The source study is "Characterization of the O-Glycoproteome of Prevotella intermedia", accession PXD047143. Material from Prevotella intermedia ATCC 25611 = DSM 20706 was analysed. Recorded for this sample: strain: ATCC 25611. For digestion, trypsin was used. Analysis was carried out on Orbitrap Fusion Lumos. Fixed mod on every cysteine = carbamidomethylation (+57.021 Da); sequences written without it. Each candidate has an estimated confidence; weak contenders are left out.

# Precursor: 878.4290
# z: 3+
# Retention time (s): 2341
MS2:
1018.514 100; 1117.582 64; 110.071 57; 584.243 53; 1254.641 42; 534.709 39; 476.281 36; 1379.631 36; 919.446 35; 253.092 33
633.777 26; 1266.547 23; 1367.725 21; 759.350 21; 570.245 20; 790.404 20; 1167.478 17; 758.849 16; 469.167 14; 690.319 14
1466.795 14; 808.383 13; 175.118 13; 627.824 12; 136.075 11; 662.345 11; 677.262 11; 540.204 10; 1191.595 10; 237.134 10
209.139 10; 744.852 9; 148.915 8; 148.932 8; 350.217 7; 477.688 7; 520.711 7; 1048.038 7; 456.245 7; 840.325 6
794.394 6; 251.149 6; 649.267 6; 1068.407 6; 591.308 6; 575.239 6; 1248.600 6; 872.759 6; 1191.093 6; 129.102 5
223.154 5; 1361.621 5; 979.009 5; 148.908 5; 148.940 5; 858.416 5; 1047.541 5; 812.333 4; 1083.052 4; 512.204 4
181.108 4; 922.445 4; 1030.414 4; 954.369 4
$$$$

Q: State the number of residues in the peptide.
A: Peptide length = 23 residues.

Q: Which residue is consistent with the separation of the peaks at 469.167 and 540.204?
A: Peak-to-peak difference 71.037; matches alanine (A), residue mass 71.037.

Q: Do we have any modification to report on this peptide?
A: None to report.

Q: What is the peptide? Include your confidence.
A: HDTDAHYNNVVLHVVEQADTTVR [very strong]

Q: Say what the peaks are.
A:
y1+	175.118
y4+	476.281
y5+	591.308
y6+	662.345
y7+	790.404
y8+	919.446
y9+	1018.514
y10+	1117.582
y11+	1254.641
y11++	627.824
y12+	1367.725
y13+	1466.795
y17++	979.009
y18++	1047.541
y19++	1083.052
y21++	1191.093
y21+++	794.394
y22++	1248.600
b2+	253.092
b4+	469.167
b5+	540.204
b6+	677.262
b7+	840.325
b8+	954.369
b8++	477.688
b9+	1068.407
b9++	534.709
b10+	1167.478
b10++	584.243
b11+	1266.547
b11++	633.777
b12+	1379.631
b12++	690.319
b13++	758.849
b14++	808.383
b16++	922.445
b10-H2O++	575.239
b12-H2O+	1361.621
a6+	649.267
a7+	812.333
prec-NH3+++	872.759
internal HV-CO	209.139
internal LH-CO	223.154
internal HV	237.134
internal LH	251.149
internal VLH	350.217
internal VVEQ	456.245
immonium H	110.071
immonium Y	136.075
b13++ M+1	759.350
y18++ M+1	1048.038
y21++ M+1	1191.595